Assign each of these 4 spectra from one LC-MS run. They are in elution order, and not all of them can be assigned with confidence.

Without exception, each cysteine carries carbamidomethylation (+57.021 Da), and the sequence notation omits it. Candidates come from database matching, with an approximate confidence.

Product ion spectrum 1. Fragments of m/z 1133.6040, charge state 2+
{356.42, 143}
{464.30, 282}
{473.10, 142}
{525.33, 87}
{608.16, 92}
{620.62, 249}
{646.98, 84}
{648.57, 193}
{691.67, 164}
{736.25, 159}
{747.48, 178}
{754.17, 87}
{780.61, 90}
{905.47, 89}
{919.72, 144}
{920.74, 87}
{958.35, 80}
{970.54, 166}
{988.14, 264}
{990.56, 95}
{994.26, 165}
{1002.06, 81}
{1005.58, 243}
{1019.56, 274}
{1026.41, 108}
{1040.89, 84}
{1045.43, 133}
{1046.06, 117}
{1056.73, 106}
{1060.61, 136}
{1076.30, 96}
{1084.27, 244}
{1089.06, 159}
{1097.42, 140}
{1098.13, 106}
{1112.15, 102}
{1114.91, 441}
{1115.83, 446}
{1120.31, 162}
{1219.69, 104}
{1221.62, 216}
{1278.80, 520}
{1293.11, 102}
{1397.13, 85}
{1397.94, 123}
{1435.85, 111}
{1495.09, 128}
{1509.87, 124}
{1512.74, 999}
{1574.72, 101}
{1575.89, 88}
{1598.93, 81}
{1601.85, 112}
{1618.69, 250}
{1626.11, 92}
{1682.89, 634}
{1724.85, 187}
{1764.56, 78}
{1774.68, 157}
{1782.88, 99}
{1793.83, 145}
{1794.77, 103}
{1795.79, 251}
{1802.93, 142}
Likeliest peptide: unknown

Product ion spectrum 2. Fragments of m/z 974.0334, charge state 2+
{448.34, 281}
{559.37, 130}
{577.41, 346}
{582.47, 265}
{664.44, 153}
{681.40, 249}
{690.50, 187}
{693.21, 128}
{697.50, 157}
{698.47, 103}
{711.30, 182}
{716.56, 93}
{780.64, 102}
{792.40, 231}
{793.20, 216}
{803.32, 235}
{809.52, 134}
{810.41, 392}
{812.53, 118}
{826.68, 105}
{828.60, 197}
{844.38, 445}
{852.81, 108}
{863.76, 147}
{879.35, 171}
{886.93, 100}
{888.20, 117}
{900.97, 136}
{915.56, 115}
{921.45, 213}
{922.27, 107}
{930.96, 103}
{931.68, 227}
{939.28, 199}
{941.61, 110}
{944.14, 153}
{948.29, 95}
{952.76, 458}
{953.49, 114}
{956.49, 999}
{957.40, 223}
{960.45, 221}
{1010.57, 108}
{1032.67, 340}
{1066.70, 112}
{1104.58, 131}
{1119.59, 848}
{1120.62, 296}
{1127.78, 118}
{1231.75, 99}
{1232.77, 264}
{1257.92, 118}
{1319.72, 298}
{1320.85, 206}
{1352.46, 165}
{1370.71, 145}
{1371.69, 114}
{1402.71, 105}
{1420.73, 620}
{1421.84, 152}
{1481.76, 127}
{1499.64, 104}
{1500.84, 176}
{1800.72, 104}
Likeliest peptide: VSIQVTSLSTQLIESVDK
Probability: 99%
Peaks accounted for:
* 1119.59 = y(10)+
* 1420.73 = y(13)+
* 577.41 = y(5)+
* 1032.67 = y(9)+
* 1319.72 = y(12)+
* 1120.62 = y(10)+ 13C
* 448.34 = y(4)+
* 1232.77 = y(11)+
* 931.68 = y(8)+
* 1320.85 = y(12)+ 13C
* 828.60 = b(8)+
* 690.50 = y(6)+
* 697.50 = b(7)-H2O+
* 1421.84 = y(13)+ 13C
* 559.37 = y(5)-H2O+
* 1257.92 = b(12)+
* 1127.78 = b(11)-NH3+
* 915.56 = b(9)+

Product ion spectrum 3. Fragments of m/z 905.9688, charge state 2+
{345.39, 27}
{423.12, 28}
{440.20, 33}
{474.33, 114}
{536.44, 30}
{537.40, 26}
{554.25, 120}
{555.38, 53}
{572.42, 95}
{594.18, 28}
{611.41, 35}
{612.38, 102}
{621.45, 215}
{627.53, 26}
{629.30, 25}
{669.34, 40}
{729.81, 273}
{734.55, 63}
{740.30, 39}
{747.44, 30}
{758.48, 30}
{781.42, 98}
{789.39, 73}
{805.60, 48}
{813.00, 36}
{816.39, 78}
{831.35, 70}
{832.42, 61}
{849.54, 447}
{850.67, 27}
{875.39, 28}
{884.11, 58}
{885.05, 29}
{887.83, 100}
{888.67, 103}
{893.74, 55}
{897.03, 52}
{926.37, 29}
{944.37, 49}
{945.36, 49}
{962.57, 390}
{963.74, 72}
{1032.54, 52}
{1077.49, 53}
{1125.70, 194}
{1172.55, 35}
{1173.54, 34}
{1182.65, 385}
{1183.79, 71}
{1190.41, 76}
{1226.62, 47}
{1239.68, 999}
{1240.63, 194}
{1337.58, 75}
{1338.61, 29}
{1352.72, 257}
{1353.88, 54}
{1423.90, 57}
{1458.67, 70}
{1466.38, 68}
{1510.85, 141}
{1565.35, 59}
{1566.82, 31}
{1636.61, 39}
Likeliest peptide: NSVSAIGGYIDIFEVAR
Probability: 99%
Peaks accounted for:
* 1239.68 = y(11)+
* 849.54 = y(7)+
* 962.57 = y(8)+
* 1182.65 = y(10)+
* 1352.72 = y(12)+
* 621.45 = y(5)+
* 1240.63 = y(11)+ 13C
* 1125.70 = y(9)+
* 1510.85 = y(14)+
* 554.25 = b(6)-H2O+
* 474.33 = y(4)+
* 612.38 = b(7)-NH3+
* 572.42 = b(6)+
* 1337.58 = b(13)+
* 963.74 = y(8)+ 13C
* 1183.79 = y(10)+ 13C
* 734.55 = y(6)+
* 1423.90 = y(13)+
* 1353.88 = y(12)+ 13C
* 1077.49 = b(11)+
* 897.03 = prec-H2O++
* 805.60 = y(15)++
* 669.34 = b(8)-NH3+
* 611.41 = b(7)-H2O+
* 1338.61 = b(13)+ 13C
* 345.39 = y(3)+
* 850.67 = y(7)+ 13C
* 629.30 = b(7)+

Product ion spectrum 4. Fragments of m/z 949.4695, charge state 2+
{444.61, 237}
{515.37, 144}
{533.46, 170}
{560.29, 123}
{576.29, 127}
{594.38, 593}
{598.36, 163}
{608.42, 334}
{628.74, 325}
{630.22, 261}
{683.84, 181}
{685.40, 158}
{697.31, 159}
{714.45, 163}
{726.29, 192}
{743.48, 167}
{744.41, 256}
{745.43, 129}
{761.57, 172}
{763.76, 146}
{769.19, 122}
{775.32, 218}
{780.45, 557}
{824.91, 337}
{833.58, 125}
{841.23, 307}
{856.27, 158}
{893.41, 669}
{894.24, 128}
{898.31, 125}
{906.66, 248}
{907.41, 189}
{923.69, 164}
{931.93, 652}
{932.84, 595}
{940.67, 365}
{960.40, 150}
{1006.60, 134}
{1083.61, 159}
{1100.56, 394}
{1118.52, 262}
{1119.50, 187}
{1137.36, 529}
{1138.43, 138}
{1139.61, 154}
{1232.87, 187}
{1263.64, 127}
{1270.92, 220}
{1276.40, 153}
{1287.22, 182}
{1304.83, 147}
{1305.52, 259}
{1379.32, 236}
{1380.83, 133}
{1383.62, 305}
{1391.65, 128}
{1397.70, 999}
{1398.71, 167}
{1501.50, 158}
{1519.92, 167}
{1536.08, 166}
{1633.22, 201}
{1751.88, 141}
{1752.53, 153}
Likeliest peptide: SVSQVFIDEIWSQMTK
Probability: 99%
Peaks accounted for:
* 1397.70 = y(11)+
* 893.41 = y(7)+
* 594.38 = y(5)+
* 780.45 = y(6)+
* 1137.36 = y(9)+
* 1100.56 = b(10)-H2O+
* 940.67 = prec-H2O++
* 1118.52 = b(10)+
* 630.22 = b(6)-H2O+
* 744.41 = b(7)-NH3+
* 1119.50 = b(10)+ 13C
* 761.57 = b(7)+
* 1519.92 = b(13)+
* 743.48 = b(7)-H2O+
* 1398.71 = y(11)+ 13C
* 1304.83 = b(11)+
* 1751.88 = b(15)+
* 1138.43 = y(9)+ 13C
* 745.43 = b(7)-NH3+ 13C
* 1391.65 = b(12)+
* 894.24 = y(7)+ 13C
* 576.29 = y(5)-H2O+

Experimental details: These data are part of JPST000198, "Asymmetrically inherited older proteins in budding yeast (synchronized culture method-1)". organism=Saccharomyces cerevisiae. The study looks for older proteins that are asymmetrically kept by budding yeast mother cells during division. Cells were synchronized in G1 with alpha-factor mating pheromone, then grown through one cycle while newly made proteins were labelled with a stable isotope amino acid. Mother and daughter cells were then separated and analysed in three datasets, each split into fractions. Conditions of this sample: material: mother cells; treatment: alpha-factor synchronization; time: one cell cycle after G1 release; fraction: fraction 4. Peptides were produced with trypsin as the protease. The experiment used LTQ Orbitrap as its mass spectrometer. Low-resolution MS/MS; allow 0.5 m/z on fragment masses.